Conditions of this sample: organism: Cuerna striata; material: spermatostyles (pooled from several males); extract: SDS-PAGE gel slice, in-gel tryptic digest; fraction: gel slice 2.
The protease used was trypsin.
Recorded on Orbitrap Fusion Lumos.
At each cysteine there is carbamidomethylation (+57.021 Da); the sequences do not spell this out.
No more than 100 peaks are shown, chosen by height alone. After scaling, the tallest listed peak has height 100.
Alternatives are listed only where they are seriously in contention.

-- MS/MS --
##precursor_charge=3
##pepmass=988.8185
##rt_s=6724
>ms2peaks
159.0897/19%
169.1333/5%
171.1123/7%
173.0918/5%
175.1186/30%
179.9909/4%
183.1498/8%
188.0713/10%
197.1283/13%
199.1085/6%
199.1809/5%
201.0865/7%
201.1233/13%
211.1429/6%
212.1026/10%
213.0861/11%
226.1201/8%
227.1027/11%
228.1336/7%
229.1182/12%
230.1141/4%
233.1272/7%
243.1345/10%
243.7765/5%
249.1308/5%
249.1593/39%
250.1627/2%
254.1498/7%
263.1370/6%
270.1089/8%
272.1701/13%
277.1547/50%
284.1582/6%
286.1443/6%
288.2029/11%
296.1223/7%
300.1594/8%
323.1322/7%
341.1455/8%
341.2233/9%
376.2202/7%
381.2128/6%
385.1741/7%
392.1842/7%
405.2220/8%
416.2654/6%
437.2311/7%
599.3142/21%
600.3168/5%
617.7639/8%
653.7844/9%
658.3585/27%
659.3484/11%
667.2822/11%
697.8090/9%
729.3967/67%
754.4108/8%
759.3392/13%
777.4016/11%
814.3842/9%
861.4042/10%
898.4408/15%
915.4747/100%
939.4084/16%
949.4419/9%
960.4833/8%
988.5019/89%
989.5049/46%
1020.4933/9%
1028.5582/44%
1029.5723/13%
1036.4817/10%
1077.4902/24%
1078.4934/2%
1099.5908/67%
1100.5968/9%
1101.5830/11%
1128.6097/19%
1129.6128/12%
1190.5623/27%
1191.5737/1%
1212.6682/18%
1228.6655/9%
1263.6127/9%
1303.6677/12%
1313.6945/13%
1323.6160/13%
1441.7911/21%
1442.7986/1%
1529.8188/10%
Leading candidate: IYVEGFDDPESAAEGATLALWANQQLR, probability 99%
Chemical formula: C132H198N34O44 | Theoretical neutral mass: 2963.4301 Da | Explained intensity: 50% | Cleavages seen: 14 of 26 | Source protein: Cytosol aminopeptidase (g.25466, A0A1B6F785) | Residues whose order the peaks leave open: I1-Y2, E4-D8, E10-E14, G15-T17, N23-Q24
Assignments: 175.1186 -> y1; 288.2029 -> y2; 416.2654 -> y3; 658.3585 -> y5; 729.3967 -> y6; 915.4747 -> y7; 1028.5582 -> y8; 1099.5908 -> y9; 1212.6682 -> y10; 1441.7911 -> y13; 277.1547 -> b2; 376.2202 -> b3; 939.4084 -> b8; 1036.4817 -> b9; 898.4408 -> y7-NH3; 777.4016 -> y14-NH3++; 249.1593 -> a2; 173.0918 -> int(AT); 199.1085 -> int(PE-CO); 201.0865 -> int(AE); 201.1233 -> int(VE-CO); 212.1026 -> int(SAA-H2O); 213.0861 -> int(DP); 227.1027 -> int(PE); 229.1182 -> int(VE); 230.1141 -> int(SAA); 263.1370 -> int(YV); 159.0897 -> Imm-W; 250.1627 -> a2 M+1; 1100.5968 -> y9 M+1; 1442.7986 -> y13 M+1